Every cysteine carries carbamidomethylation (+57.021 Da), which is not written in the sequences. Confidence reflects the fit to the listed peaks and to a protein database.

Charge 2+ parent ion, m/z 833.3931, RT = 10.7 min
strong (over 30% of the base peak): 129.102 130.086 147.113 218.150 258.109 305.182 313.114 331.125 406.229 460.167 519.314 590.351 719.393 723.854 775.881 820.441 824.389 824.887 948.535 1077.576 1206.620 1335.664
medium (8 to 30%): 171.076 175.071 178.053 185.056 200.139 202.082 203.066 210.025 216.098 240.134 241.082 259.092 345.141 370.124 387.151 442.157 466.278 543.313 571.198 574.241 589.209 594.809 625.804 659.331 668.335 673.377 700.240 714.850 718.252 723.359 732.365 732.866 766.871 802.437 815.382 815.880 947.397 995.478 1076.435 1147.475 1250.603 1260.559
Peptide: DSQEEEKTEALTSAK
Probability: 0.99
Chemical formula: C67H112N18O31 | Calculated mass: 1664.7741 Da | Bonds covered: 14 of 14 | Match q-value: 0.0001 | Order taken from the database: none
Peak annotations:
305.18 → y3
820.44 → y8
824.89 → parent-NH3++
406.23 → y4
129.10 → y1-H2O
147.11 → y1
1077.58 → y10
775.88 → y14++
824.39 → parent-H2O++
218.15 → y2
948.54 → y9
460.17 → b4
1206.62 → y11
590.35 → y6
723.85 → y13-NH3++
313.11 → b3-H2O
130.09 → y1-NH3
1335.66 → y12
331.13 → b3
258.11 → QE internal
519.31 → y5
719.39 → y7
589.21 → b5
1147.48 → b10
718.25 → b6
668.34 → y12++
732.87 → y13++ M+1
732.37 → y13++
723.36 → y13-H2O++
203.07 → b2
241.08 → EE-H2O internal
259.09 → EE internal
175.07 → a2
659.33 → y12-H2O++
1076.44 → b9
947.40 → b8
442.16 → b4-H2O
571.20 → b5-H2O
216.10 → SQ internal
185.06 → b2-H2O
574.24 → b10++
387.15 → QEE internal
1260.56 → b11
802.44 → y8-H2O
200.14 → y2-H2O
700.24 → b6-H2O
594.81 → y11-H2O++
345.14 → SQE internal
766.87 → y14-H2O++

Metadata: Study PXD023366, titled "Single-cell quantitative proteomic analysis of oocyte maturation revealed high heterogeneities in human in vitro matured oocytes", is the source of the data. Species: Homo sapiens. The proteins were cleaved with trypsin. Spectra were recorded on Q Exactive HF using HCD fragmentation.